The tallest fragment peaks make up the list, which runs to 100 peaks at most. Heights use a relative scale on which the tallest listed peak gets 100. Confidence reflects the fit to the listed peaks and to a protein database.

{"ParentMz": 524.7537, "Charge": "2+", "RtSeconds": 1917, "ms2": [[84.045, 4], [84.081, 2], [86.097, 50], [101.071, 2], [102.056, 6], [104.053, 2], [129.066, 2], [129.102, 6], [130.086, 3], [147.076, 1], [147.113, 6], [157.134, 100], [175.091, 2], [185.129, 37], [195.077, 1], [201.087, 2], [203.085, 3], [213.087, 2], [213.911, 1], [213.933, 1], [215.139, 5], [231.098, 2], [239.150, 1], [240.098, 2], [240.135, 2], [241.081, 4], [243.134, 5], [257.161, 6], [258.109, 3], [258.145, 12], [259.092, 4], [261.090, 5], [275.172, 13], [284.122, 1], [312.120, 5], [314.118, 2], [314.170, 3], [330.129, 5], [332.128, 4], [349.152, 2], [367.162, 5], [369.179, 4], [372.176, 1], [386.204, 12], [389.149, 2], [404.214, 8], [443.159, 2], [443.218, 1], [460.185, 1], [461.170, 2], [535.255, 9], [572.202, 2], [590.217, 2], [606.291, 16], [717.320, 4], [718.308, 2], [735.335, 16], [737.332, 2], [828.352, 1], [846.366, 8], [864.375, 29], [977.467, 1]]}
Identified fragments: 147.113 = y1 | 275.172 = y2 | 404.214 = y3 | 535.255 = y4 | 606.291 = y5 | 735.335 = y6 | 864.375 = y7 | 977.467 = y8 | 185.129 = b2 | 314.170 = b3 | 443.218 = b4 | 129.102 = y1-H2O | 130.086 = y1-NH3 | 257.161 = y2-H2O | 258.145 = y2-NH3 | 386.204 = y3-H2O | 717.320 = y6-H2O | 718.308 = y6-NH3 | 846.366 = y7-H2O | 157.134 = a2 | 175.091 = int. AM-CO | 201.087 = int. EA | 203.085 = int. AM | 215.139 = int. LE-CO | 231.098 = int. EE-CO | 240.098 = int. EQ-H2O | 241.081 = int. EE-H2O | 243.134 = int. LE | 258.109 = int. EQ | 259.092 = int. EE | 261.090 = int. ME | 312.120 = int. EEA-H2O | 314.118 = int. EAM-H2O | 330.129 = int. EEA | 332.128 = int. EAM | 372.176 = int. LEE | 389.149 = int. MEQ | 460.185 = int. AMEQ | 461.170 = int. EEAM | 84.045 = immonium E-H2O | 84.081 = immonium K-NH3 | 86.097 = immonium L/I | 101.071 = immonium Q | 102.056 = immonium E | 104.053 = immonium M
Top candidate: ALEEAMEQK (0.99)
Molecular formula: C43H73N11O17S
Theoretical neutral mass: 1047.4907 Da
Precursor mass error: +2.1 ppm
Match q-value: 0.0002
Protein match: Myosin-9 (MYH9, P35579)
Neutral mass: 1047.493 Da
Order taken from the database: none

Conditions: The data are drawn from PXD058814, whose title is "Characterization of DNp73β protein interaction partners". The specimen is from Homo sapiens. Recorded for this sample: strain: Saos-2; material: cells; extract: co-immunoprecipitate. Protease: trypsin. Mass spectrometer Q Exactive HF, fragmentation HCD.